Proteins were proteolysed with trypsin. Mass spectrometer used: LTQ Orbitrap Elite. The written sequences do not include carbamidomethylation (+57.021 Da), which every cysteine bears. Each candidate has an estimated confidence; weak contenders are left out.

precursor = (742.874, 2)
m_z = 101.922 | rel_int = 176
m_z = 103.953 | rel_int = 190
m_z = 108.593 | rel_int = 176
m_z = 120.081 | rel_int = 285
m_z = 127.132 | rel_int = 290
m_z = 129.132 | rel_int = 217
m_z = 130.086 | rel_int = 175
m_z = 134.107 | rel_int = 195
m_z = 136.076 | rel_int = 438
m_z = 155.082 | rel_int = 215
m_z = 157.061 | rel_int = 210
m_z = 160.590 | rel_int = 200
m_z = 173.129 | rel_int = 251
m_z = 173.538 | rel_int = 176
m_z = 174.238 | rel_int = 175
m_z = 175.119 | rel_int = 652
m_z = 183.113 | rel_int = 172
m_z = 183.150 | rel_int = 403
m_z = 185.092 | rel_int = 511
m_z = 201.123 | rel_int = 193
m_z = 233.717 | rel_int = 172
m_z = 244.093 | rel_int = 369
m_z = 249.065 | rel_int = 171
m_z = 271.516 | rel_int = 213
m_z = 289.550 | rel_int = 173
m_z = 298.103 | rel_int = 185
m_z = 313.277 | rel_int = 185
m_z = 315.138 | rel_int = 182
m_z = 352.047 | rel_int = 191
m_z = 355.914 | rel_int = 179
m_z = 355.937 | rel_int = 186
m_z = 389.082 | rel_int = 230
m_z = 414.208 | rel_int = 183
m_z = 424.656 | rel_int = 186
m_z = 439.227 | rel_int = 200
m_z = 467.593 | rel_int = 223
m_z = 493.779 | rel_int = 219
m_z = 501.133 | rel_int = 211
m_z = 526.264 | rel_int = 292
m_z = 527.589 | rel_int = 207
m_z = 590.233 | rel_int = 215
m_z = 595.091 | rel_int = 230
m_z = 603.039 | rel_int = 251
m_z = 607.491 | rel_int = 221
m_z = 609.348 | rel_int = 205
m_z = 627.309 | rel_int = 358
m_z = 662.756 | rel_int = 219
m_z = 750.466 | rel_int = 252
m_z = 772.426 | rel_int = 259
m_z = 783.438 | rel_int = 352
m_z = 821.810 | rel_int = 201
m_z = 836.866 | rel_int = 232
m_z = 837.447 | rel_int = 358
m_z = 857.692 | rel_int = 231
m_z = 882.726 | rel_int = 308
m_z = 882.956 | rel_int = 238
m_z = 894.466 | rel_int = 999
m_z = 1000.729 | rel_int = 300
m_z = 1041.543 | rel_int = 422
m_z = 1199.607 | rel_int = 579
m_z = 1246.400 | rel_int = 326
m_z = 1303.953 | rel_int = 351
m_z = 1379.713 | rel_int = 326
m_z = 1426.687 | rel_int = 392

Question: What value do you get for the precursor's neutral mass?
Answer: Multiplying (m/z − 1.00728) by 2 gives a neutral mass of 1483.733 Da.

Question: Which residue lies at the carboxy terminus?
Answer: Arginine [R].

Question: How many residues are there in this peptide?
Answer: Length: 13 residues.

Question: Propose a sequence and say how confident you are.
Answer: {"LSNEFGPITSYTR": 0.99}

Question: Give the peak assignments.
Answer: y1 = 175.119 | y3 = 439.227 | y4 = 526.264 | y5 = 627.309 | y7 = 837.447 | y8 = 894.466 | y9 = 1041.543 | b2 = 201.123 | b2-H2O = 183.113 | a2 = 173.129 | imm. F = 120.081 | imm. Y = 136.076

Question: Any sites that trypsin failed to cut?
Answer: Count: 0.

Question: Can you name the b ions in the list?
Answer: b2.

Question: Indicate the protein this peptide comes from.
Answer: Uncharacterized protein (MGAL_10B063325, A0A8B6DED3), residues 246 to 258.

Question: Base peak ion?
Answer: The ion at m/z 894.466 is y8, corresponding to the last 8 residues (GPITSYTR), charge 1+.